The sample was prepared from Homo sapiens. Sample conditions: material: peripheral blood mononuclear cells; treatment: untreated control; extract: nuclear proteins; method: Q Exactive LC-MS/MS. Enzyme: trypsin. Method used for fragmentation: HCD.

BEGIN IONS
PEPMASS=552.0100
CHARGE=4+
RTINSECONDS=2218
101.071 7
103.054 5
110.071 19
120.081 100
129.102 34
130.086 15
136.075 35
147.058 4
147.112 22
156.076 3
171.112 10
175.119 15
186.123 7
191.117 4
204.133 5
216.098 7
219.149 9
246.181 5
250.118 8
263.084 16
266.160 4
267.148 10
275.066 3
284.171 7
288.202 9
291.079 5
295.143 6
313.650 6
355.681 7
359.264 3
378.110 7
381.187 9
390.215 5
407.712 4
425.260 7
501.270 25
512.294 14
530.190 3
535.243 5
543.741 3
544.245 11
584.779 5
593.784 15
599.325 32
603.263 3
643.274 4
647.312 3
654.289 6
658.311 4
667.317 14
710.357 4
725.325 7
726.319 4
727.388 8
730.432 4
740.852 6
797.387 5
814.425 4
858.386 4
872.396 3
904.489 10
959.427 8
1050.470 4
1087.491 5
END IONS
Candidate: GKMSSYAFFVQTC(cam)REEHK, probability 65%; alternatively GKM(ox)SAYAFFVQTC(cam)REEHK, probability 25%
More than one sequence is compatible with the scan.
Precursor neutral mass: 2204.011 Da
Fragment annotation, taking the likeliest candidate:
m/z 101.071: imm Q
m/z 110.071: imm H
m/z 120.081: imm F
m/z 129.102: y1-H2O
m/z 130.086: y1-NH3
m/z 136.075: imm Y
m/z 147.112: y1
m/z 186.123: b2
m/z 266.160: y2-H2O
m/z 267.148: y2-NH3
m/z 284.171: y2
m/z 295.143: int FF
m/z 535.243: y8-H2O++
m/z 544.245: y8++
m/z 584.779: y9-H2O++
m/z 593.784: y9++
m/z 654.289: b6
m/z 658.311: y10-H2O++
m/z 667.317: y10++
m/z 725.325: b7
m/z 740.852: y11++
m/z 858.386: y6
m/z 872.396: b8
m/z 959.427: y7
m/z 1087.491: y8